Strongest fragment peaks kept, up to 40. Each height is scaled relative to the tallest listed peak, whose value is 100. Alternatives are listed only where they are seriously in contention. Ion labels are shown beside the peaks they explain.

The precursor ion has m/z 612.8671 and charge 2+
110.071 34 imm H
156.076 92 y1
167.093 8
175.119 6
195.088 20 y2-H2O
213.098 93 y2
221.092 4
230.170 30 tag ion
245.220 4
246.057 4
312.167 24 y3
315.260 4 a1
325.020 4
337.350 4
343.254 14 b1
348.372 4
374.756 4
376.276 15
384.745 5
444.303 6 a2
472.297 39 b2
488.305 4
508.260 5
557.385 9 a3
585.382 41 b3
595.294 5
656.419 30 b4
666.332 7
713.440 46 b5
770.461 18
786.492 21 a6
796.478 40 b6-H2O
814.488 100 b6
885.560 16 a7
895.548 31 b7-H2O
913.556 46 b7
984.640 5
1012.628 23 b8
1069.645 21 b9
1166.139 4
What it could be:
1. [TMT6plex]-LEIAGTVVGH (0.90)
Modifications: a TMT 6/10/11-plex tag on the N-terminus | Monoisotopic mass: 1223.7077 Da | Mass error: +9.8 ppm | Share of listed intensity explained: 88% | Bond coverage: 9 of 9 | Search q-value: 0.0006 | Termini: one end was not made by the enzyme | Order taken from the database: none

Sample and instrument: Species sampled: Canis lupus familiaris. The sample: strain: MDCK-II. Proteins were subjected to digestion with trypsin. Data acquired on Orbitrap Fusion Lumos.